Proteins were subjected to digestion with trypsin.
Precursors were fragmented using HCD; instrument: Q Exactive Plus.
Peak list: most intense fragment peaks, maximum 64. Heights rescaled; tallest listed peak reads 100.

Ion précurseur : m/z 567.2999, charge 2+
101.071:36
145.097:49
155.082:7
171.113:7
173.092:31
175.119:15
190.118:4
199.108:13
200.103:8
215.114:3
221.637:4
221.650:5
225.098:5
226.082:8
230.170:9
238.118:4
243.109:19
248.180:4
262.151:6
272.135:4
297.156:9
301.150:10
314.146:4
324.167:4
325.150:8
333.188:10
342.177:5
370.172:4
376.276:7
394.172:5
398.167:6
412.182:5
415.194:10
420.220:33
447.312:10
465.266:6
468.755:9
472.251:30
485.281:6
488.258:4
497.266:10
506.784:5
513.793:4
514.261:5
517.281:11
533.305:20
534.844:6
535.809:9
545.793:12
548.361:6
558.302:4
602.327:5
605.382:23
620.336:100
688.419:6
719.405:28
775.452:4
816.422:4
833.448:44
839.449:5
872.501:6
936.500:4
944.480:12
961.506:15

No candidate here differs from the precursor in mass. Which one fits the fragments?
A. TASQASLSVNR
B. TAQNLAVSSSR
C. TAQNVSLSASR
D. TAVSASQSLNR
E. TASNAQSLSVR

C. Count the b and y ions that match: 3 for A, 8 for B, 13 for C, 3 for D and 3 for E.

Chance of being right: 0.99
Peak annotations: {"imm. Q": 101.071, "a2": 145.097, "b2-H2O": 155.082, "b2": 173.092, "y1": 175.119, "internal AQ": 200.103, "internal QN-CO": 215.114, "internal QN": 243.109, "y2": 262.151, "b3": 301.150, "internal AQN": 314.146, "y3": 333.188, "internal QNV": 342.177, "b4-NH3": 398.167, "b4": 415.194, "y4": 420.220, "y9-H2O 2+": 472.251, "b5": 514.261, "y5": 533.305, "y6-H2O": 602.327, "y6": 620.336, "y7": 719.405, "y8-NH3": 816.422, "y8": 833.448, "y9-NH3": 944.480, "y9": 961.506}